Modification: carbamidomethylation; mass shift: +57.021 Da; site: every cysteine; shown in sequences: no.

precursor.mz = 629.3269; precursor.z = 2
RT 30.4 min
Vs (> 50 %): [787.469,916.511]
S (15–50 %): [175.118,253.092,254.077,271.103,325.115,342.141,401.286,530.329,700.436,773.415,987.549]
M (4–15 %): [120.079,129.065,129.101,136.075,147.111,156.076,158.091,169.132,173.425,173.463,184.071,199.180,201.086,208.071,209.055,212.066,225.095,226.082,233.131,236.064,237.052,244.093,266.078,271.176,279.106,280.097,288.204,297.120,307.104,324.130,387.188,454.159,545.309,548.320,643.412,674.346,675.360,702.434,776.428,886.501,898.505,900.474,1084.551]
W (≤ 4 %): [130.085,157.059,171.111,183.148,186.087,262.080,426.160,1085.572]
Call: (+42.01)-NNAESGIELLR
Confidence: low
Not ruled out: none close
Peak annotations:
175.118: y1
288.204: y2
401.286: y3
530.329: y4
643.412: y5
700.436: y6
787.469: y7
916.511: y8
987.549: y9
157.059: b1
271.103: b2
342.141: b3
158.091: y1-NH3
271.176: y2-NH3
898.505: y8-H2O
1084.551: y10-NH3
253.092: b2-H2O
254.077: b2-NH3
324.130: b3-H2O
325.115: b3-NH3
454.159: b4-NH3
129.065: a1
171.111: internal GI
186.087: internal NA
201.086: internal AE
387.188: internal ESGI

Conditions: The analysed material came from Fusobacterium nucleatum subsp. nucleatum ATCC 23726. Proteins alkylated, acetone precipitated and trypsin digested; peptides desalted and analysed by nano LC-MS/MS on an Orbitrap Fusion with PicoView ion source. The protein sample was treated with trypsin for digestion. Fragmentation: HCD; instrument: Orbitrap Fusion.